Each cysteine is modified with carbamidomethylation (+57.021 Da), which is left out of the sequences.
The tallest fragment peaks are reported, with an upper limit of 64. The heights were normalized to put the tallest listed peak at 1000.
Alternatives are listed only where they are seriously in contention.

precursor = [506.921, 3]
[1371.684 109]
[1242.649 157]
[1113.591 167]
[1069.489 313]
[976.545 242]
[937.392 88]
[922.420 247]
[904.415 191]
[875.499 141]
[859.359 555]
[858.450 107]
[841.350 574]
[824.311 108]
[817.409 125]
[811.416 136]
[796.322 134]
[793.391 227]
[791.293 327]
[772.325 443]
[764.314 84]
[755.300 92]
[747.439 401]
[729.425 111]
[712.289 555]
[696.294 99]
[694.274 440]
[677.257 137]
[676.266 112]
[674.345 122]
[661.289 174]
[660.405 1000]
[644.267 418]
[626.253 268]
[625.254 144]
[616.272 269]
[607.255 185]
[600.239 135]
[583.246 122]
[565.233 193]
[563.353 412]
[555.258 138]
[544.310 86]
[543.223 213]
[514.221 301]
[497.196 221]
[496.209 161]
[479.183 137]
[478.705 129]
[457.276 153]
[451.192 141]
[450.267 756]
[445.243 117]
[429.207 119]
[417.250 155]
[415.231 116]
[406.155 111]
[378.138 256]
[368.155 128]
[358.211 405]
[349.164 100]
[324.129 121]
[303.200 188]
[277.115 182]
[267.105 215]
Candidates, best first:
  FEEHTQSPIFVGK	50%
  FEEHTQSPLFVGK	50%
These differ only by I and L, which have the same mass.
Ion assignments, taking the likeliest candidate: 277.12 = b2; 303.20 = y3; 358.21 = int(PIF); 368.16 = int(EHT); 406.16 = b3; 417.25 = int(IFVG); 445.24 = int(SPIF); 450.27 = y4; 457.28 = int(PIFV); 478.71 = b8 2+; 497.20 = int(EEHT); 543.22 = b4; 563.35 = y5; 616.27 = a5; 626.25 = b5-H2O; 644.27 = b5; 660.41 = y6; 729.43 = y7-H2O; 747.44 = y7; 755.30 = b6-NH3; 772.33 = b6; 841.35 = b7-H2O; 859.36 = b7; 875.50 = y8; 976.55 = y9; 1069.49 = b9; 1113.59 = y10; 1242.65 = y11; 1371.68 = y12

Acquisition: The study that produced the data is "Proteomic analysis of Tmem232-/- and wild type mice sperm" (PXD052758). Taxonomy: Mus musculus. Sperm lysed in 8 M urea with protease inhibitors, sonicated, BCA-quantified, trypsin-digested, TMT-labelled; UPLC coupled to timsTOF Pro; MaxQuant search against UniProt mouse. Sample conditions: material: sperm from caudal epididymis; time: 8 weeks old; multiplexed genotypes: Tmem232 knockout and wild type. Cleavage enzyme: trypsin. The instrument was timsTOF Pro. Fragment m/z values are singly charged equivalents where a charge could be assigned, and as recorded otherwise.